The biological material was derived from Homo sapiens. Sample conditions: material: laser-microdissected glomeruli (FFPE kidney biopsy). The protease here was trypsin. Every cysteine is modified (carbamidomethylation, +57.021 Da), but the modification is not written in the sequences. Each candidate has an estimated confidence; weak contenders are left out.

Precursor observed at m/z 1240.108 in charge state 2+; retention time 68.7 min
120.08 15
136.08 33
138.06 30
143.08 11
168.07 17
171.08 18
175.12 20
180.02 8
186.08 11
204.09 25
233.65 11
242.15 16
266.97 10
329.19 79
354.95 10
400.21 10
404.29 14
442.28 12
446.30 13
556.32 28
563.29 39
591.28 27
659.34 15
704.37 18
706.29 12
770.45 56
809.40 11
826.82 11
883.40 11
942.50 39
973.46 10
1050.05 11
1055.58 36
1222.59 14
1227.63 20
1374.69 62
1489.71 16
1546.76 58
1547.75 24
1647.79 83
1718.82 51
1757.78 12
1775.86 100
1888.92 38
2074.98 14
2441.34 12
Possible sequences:
1. AGLYGEIGATGDFGDIGDTINLPGR	99%
Molecular formula: C108H167N29O38
Share of listed intensity explained: 69%
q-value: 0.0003
From protein: Collagen alpha-2(IV) chain (COL4A2, P08572)
Location: 1078-1102
Neutral mass: 2478.201 Da
Residues whose order the peaks leave open: A1-L3, G5-E6, G14-D15, G17-D18, T19-I20, P23-G24
Peak labels: Imm-F (120.08) | Imm-Y (136.08) | y1 (175.12) | b3 (242.15) | y3 (329.19) | y4 (442.28) | y5 (556.32) | b6 (591.28) | b7 (704.37) | y7 (770.45) | y9 (942.50) | y10 (1055.58) | y12 (1227.63) | y13 (1374.69) | y14 (1489.71) | y15 (1546.76) | y16 (1647.79) | y17 (1718.82) | y18 (1775.86) | y19 (1888.92) | y21 (2074.98)